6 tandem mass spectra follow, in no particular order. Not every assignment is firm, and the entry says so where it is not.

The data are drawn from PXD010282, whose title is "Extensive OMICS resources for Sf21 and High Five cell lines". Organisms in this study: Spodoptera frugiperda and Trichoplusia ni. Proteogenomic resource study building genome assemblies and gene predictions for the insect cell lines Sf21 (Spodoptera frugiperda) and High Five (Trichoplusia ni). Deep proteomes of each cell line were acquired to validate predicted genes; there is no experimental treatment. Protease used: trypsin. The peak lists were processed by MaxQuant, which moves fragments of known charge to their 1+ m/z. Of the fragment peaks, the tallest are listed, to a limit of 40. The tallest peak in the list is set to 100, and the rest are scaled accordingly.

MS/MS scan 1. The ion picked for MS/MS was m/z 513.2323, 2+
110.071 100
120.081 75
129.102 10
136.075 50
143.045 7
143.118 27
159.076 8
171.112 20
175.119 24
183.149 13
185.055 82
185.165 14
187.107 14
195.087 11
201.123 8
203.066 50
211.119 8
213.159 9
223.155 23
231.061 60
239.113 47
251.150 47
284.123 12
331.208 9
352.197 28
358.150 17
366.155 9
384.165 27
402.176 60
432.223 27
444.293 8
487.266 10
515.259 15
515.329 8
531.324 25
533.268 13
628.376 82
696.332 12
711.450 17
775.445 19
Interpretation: DDVYTHLY
Confidence: 99%
Also possible: none close
PTMs: none; Intensity explained: 41%; Neutral mass: 1024.450 Da; Cleavage: one end was not made by the enzyme
Explained peaks: 110.071 = imm H, 136.075 = imm Y, 203.066 = a2, 231.061 = b2, 352.197 = int. THL, 366.155 = b6++, 384.165 = int. YTH-H2O, 402.176 = int. YTH, 432.223 = y3, 515.259 = y4-H2O, 533.268 = y4, 696.332 = y5

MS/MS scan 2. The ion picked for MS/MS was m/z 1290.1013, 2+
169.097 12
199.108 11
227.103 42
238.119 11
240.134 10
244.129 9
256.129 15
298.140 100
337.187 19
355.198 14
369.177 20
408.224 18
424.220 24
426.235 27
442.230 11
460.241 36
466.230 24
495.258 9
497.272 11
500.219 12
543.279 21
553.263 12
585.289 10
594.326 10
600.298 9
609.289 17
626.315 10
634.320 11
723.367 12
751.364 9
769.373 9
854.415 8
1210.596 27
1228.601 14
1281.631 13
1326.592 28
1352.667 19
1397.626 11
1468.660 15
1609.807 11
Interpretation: AMPEAPASVASVAAPTSAEVTT(ph)PTDK
Confidence: 85%
Also possible: none close
PTMs: phosphorylation on T22; Intensity explained: 59%; Neutral mass: 2578.188 Da
Explained peaks: 238.119 = int. PAS-H2O, 240.134 = int. APA, 244.129 = y2-H2O, 256.129 = int. PAS, 298.140 = int. PEA, 355.198 = int. PASV, 369.177 = int. EAPA, 426.235 = int. PASVA, 442.230 = y4-H2O, 460.241 = y4, 466.230 = int. PEAPA, 500.219 = b5, 543.279 = y5-H3PO4, 553.263 = int. PEAPAS, 585.289 = int. PTSAEV, 854.415 = b9, 1228.601 = y12-H3PO4, 1326.592 = y12, 1397.626 = y13, 1468.660 = y14, 1609.807 = b18

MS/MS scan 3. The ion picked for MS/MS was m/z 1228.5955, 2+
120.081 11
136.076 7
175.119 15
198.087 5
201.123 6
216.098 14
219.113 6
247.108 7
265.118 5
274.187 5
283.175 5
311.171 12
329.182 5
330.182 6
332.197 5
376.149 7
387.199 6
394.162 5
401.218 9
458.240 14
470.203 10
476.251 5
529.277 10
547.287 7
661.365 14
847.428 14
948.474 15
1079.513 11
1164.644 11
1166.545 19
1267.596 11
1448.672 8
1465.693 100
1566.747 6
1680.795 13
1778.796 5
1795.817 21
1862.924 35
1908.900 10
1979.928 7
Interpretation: GASLFALDNTPTTSMTGESNSVVR at M+1
Confidence: 99%
Also possible: none close
PTMs: none; Intensity explained: 77%; Neutral mass: 2455.176 Da (M+1 peak)
Explained peaks: 120.081 = imm F, 175.119 = y1, 198.087 = b3-H2O, 201.123 = int. SL, 216.098 = b3, 219.113 = int. FA, 274.187 = y2, 311.171 = b4-H2O, 329.182 = b4, 332.197 = int. LFA, 458.240 = b5-H2O, 476.251 = b5, 529.277 = b6-H2O, 547.287 = b6, 661.365 = y6, 847.428 = y8, 948.474 = y9, 1079.513 = y10, 1166.545 = y11, 1267.596 = y12, 1448.672 = y14-NH3, 1465.693 = y14, 1566.747 = y15, 1680.795 = y16, 1778.796 = y17-NH3, 1795.817 = y17, 1908.900 = y18, 1979.928 = y19

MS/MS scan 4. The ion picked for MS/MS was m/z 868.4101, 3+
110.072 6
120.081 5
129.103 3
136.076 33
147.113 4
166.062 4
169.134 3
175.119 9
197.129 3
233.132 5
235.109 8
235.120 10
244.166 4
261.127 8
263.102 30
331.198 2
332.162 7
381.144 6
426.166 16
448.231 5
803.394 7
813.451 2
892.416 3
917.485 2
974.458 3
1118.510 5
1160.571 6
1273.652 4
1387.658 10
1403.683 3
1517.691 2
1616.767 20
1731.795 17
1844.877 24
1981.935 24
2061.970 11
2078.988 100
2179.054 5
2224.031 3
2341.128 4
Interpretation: DFYVPHIDVENRPESEVEAW(ox)R
Confidence: 75%
Also possible: none close
Neutral mass: 2602.208 Da
Explained peaks: 110.072 = imm H, 120.081 = imm F, 136.076 = imm Y, 169.134 = int. VP-CO, 175.119 = y1, 197.129 = int. VP, 235.109 = a2, 235.120 = int. PH, 263.102 = b2, 426.166 = b3, 448.231 = y3, 892.416 = y7, 1118.510 = y9, 1517.691 = y12, 1616.767 = y13, 1731.795 = y14, 1844.877 = y15, 1981.935 = y16, 2061.970 = y17-NH3, 2078.988 = y17, 2341.128 = y19

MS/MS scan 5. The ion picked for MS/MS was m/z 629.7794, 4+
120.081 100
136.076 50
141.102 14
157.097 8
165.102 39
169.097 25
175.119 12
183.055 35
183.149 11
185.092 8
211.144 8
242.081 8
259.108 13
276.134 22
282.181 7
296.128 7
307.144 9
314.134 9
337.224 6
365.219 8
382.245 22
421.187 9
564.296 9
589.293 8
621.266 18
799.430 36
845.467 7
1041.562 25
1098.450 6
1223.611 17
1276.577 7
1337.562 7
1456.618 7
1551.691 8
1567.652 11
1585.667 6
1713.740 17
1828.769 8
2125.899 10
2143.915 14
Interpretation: FQPSEVDGSLLGSITYYAENC(cam)K with a calcium ion in place of two protons (+37.947 Da) (unlocalised)
Confidence: 40%
Also possible: none close
Neutral mass: 2515.088 Da
Explained peaks: 120.081 = imm F, 136.076 = imm Y, 157.097 = int. PS-CO, 185.092 = int. PS, 259.108 = b2-NH3, 276.134 = b2, 307.144 = y2, 314.134 = int. PSE, 421.187 = y3, 1456.618 = y12, 1551.691 = y13-H2O, 1713.740 = y15, 1828.769 = y16, 2125.899 = y19-H2O, 2143.915 = y19

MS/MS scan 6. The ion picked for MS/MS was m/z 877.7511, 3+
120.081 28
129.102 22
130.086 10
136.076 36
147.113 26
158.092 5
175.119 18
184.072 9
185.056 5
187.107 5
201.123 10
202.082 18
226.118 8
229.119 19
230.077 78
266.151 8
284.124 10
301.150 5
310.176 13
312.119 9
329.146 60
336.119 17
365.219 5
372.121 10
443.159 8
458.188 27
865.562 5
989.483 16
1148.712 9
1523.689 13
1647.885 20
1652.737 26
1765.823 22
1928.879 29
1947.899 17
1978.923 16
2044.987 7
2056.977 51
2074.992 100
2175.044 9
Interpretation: NDVEVPPAVSSLGYLLEEEELYK plus a calcium ion in place of two protons (+37.947 Da), site not determined
Confidence: 40%
Also possible: none close
Neutral mass: 2630.231 Da
Explained peaks: 129.102 = y1-H2O, 130.086 = y1-NH3, 136.076 = imm Y, 147.113 = y1, 187.107 = int. VS, 201.123 = int. SL, 202.082 = a2, 229.119 = int. VE, 230.077 = b2, 266.151 = int. PPA, 301.150 = a3, 310.176 = y2, 312.119 = b3-NH3, 329.146 = b3, 365.219 = int. VPPA, 458.188 = b4, 2056.977 = y18-H2O, 2074.992 = y18